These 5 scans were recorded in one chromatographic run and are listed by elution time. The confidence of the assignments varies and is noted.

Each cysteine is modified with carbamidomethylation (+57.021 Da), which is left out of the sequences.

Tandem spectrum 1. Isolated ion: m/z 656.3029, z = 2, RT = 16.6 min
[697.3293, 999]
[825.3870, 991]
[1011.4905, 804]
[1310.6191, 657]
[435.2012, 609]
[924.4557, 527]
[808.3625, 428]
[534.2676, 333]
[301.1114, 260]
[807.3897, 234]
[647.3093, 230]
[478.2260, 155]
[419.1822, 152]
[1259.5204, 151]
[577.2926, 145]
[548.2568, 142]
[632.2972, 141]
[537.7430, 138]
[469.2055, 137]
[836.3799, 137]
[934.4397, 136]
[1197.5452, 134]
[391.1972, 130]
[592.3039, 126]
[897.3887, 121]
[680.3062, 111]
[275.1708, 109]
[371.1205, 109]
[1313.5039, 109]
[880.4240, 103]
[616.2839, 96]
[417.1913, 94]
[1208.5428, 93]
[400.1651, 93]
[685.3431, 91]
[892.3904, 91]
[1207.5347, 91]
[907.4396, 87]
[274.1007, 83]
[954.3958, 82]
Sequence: NGESVQYVCQK, almost certain
Monoisotopic mass: 1310.5925 Da | Mass error: -1.0 ppm | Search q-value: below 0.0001
Assignments: 274.1007 (int. GES), 275.1708 (y2), 301.1114 (b3), 371.1205 (b4-NH3), 391.1972 (int. VQY), 417.1913 (y3-H2O), 435.2012 (y3), 469.2055 (b5-H2O), 478.2260 (int. SVQY), 534.2676 (y4), 680.3062 (y5-NH3), 697.3293 (y5), 808.3625 (y6-NH3), 825.3870 (y6), 907.4396 (y7-NH3), 924.4557 (y7), 1011.4905 (y8), 1197.5452 (y10)

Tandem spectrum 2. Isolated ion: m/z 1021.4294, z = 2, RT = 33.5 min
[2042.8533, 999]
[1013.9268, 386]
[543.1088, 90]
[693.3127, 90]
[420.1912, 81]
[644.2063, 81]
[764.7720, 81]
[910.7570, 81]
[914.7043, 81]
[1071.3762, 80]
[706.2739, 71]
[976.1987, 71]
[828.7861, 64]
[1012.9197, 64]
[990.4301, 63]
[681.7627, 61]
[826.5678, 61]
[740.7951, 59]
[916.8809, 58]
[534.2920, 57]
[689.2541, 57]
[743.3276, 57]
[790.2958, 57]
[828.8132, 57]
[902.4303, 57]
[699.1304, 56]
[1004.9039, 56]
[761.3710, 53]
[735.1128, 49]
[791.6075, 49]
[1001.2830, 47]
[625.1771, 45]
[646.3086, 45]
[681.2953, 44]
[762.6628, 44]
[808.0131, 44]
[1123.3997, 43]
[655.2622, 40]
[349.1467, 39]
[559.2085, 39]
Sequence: NNGDGTFTDM[Oxidation]AQQAGVEDR, about even
Assignments: 559.2085 (b6), 646.3086 (y6), 689.2541 (b7-NH3), 706.2739 (b7), 790.2958 (b8-NH3), 902.4303 (y8), 1012.9197 (p-NH3++), 1123.3997 (b11-NH3)

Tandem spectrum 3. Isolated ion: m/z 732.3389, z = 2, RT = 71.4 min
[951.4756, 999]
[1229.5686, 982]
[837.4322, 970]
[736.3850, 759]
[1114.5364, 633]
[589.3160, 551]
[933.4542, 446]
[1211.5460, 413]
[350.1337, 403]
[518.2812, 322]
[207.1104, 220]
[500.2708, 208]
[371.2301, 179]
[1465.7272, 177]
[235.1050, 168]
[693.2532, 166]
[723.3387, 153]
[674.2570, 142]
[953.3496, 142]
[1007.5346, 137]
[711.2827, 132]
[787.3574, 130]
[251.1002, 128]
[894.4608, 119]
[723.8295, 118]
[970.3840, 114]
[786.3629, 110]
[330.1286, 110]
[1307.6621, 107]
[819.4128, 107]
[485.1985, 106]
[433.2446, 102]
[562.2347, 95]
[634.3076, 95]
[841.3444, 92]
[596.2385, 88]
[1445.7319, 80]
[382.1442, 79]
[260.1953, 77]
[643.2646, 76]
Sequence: SFDYNTFAEELK, almost certain
Monoisotopic mass: 1462.6616 Da | Mass error: +1.1 ppm | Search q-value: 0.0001
Assignments: 207.1104 (a2), 235.1050 (b2), 260.1953 (y2), 330.1286 (int. AEE), 350.1337 (b3), 371.2301 (y3-H2O), 500.2708 (y4-H2O), 518.2812 (y4), 589.3160 (y5), 723.8295 (p-NH3++), 736.3850 (y6), 837.4322 (y7), 951.4756 (y8), 1114.5364 (y9), 1211.5460 (y10-H2O), 1229.5686 (y10)

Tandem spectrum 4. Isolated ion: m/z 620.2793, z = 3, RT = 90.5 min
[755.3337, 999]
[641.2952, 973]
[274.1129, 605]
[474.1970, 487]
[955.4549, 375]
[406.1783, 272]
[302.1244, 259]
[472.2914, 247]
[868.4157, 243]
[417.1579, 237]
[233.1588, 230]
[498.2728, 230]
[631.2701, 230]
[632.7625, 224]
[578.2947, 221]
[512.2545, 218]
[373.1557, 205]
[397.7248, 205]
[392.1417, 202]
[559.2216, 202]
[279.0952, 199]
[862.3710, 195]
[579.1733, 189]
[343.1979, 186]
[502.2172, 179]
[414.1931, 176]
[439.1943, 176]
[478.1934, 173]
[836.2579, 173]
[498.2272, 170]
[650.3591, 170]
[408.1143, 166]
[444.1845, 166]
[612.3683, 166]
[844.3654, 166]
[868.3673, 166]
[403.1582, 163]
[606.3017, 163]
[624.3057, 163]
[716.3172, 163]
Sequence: SWEAMLGESLNEFSMK, highly likely
Monoisotopic mass: 1857.8277 Da | Mass error: -6.3 ppm | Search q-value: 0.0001
Assignments: 403.1582 (b3), 474.1970 (b4), 478.1934 (int. NEFS), 512.2545 (y4), 641.2952 (y5), 755.3337 (y6), 868.4157 (y7), 955.4549 (y8)

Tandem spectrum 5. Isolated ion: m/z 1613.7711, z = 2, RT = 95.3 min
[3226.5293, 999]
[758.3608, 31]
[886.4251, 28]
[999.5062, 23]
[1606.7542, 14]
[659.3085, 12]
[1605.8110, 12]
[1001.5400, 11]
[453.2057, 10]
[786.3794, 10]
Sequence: DSTQNLVQLPM[Oxidation]TTDSFLYLGAEYM[Oxidation]STIR, about even
Assignments: 758.3608 (b7), 786.3794 (y6), 886.4251 (b8), 999.5062 (b9), 3226.5293 (p)

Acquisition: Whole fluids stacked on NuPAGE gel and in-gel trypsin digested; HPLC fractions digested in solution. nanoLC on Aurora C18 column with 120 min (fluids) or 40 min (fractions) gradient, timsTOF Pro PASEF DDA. The proteins underwent trypsin digestion. Spectra were acquired on timsTOF Pro.